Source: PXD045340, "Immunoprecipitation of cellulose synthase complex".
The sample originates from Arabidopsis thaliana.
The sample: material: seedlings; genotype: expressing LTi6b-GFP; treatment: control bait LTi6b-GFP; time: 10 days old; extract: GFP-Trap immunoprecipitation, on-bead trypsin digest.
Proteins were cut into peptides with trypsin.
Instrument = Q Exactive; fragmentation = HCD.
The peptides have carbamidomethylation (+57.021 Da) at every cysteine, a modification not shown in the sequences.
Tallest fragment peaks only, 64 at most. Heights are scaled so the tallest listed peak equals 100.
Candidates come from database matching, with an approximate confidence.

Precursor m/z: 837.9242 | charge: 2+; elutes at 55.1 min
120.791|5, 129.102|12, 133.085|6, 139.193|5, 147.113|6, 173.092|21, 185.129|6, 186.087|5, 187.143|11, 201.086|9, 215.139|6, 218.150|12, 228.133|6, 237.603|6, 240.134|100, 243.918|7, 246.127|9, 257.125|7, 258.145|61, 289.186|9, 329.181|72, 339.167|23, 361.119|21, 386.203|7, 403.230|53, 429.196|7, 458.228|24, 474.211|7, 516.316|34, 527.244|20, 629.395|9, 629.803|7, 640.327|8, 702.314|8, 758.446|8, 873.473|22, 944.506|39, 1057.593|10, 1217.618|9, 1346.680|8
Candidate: (carb)-TIAECLADELINAAK
Estimated probability: 0.90
Modifications: carbamylation on the N-terminus
Chemical formula: C70H119N19O26S
Calculated monoisotopic mass: 1673.8294 Da
Error: +2.6 ppm
Explained intensity: 82%
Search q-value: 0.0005
Measured neutral mass: 1673.834 Da
Order not fixed by the main ion series: T1-I2
Explained peaks:
| m/z | ion |
|---|---|
| 129.10 | y1-H2O+ |
| 147.11 | y1+ |
| 173.09 | internal AE-CO |
| 185.13 | internal IA |
| 186.09 | internal NA |
| 201.09 | internal AE |
| 218.15 | y2+ |
| 228.13 | internal IN |
| 240.13 | b2-H2O+ |
| 257.13 | internal NAA |
| 258.15 | b2+ |
| 289.19 | y3+ |
| 329.18 | b3+ |
| 361.12 | internal AEC |
| 386.20 | y4-NH3+ |
| 403.23 | y4+ |
| 429.20 | internal LADE |
| 458.23 | b4+ |
| 516.32 | y5+ |
| 629.40 | y6+ |
| 758.45 | y7+ |
| 873.47 | y8+ |
| 944.51 | y9+ |
| 1057.59 | y10+ |
| 1217.62 | y11+ |
| 1346.68 | y12+ |